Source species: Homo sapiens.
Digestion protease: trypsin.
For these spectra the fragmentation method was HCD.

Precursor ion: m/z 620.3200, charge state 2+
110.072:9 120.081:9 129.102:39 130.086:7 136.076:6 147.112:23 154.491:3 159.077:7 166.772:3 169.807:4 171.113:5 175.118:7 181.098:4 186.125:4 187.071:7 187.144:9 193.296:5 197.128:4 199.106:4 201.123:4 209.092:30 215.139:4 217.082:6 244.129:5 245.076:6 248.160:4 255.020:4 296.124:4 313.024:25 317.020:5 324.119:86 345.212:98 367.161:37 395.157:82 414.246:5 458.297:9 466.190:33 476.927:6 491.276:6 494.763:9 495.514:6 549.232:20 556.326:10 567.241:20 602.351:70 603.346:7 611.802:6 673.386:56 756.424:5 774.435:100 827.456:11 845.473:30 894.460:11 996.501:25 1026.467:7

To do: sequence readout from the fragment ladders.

The precursor ion at m/z 620.3200 carries charge 2+, so its neutral mass is 1238.625 Da.

y series read C-terminus first; origin at water plus a proton (19.018):
y1 147.112: +128.094 = K
y2 248.160: +101.048 = T
y3 345.212: +97.052 = P
y4 458.297: +113.085 = L/I
y6 602.351: +144.054 = a gap consistent with G + S
y7 673.386: +71.035 = A
y8 774.435: +101.049 = T
y9 845.473: +71.038 = A
Difference between MH+ and the last y ion: 394.16 = a gap (residues unknown)

b series, read from the N-terminus, beginning at a proton (1.007):
b2 209.092: +208.085 = a gap consistent with A + H
b3 324.119: +115.027 = D
b4 395.157: +71.038 = A
b5 466.190: +71.033 = A
b6 567.241: +101.051 = T

So far the sequence reads <208.085>DAATA<144.054>LPTK, with masses in place of the unread parts. L = Leu or Ile.

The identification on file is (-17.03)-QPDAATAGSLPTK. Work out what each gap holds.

(-17.03)-QP weighs 208.085, for the gap of 208.085.
GS weighs 144.053, for the gap of 144.054.
The whole peptide comes to 1238.614 Da, against 1238.625 measured.

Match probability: 90%
Assignments: 129.102 (y1-H2O), 130.086 (y1-NH3), 147.112 (y1), 159.077 (int DA-CO), 171.113 (int PT-CO), 181.098 (a2), 187.071 (int DA), 199.106 (int PT), 201.123 (int SL), 209.092 (b2), 244.129 (int AAT), 248.160 (y2), 296.124 (a3), 324.119 (b3), 345.212 (y3), 367.161 (a4), 395.157 (b4), 458.297 (y4), 466.190 (b5), 549.232 (b6-H2O), 567.241 (b6), 602.351 (y6), 611.802 (prec-NH3++), 673.386 (y7), 756.424 (y8-H2O), 774.435 (y8), 827.456 (y9-H2O), 845.473 (y9)